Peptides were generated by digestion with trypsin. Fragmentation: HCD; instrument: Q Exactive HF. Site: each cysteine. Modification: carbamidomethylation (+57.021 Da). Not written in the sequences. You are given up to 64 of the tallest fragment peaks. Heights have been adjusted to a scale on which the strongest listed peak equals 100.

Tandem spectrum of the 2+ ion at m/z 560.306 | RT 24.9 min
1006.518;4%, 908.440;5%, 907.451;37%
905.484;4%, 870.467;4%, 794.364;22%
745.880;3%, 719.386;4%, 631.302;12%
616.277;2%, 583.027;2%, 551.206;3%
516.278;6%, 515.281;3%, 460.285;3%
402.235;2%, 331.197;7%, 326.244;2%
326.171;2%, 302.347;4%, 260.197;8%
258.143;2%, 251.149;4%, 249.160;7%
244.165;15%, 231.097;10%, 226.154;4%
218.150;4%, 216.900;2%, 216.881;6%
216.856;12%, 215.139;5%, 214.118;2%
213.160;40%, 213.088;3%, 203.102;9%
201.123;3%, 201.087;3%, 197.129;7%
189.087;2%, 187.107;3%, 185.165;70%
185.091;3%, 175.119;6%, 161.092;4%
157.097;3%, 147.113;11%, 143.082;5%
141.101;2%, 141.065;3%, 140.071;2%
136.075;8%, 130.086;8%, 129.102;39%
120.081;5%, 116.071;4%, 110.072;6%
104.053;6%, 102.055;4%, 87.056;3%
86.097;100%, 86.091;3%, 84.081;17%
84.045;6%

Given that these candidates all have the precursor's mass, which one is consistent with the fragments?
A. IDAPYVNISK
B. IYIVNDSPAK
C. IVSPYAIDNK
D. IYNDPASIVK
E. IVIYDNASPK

E
Totals of matched b and y ions: 2 for A, 5 for B, 4 for C, 2 for D and 11 for E.

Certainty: 99%
Annotation: 147.113 [y1], 244.165 [y2], 331.197 [y3], 402.235 [y4], 516.278 [y5], 631.302 [y6], 794.364 [y7], 907.451 [y8], 1006.518 [y9], 213.160 [b2], 326.244 [b3], 129.102 [y1-H2O], 130.086 [y1-NH3], 226.154 [y2-H2O], 185.165 [a2], 157.097 [int SP-CO], 185.091 [int SP], 84.081 [K-NH3 immonium], 86.097 [L/I immonium], 87.056 [N immonium], 136.075 [Y immonium]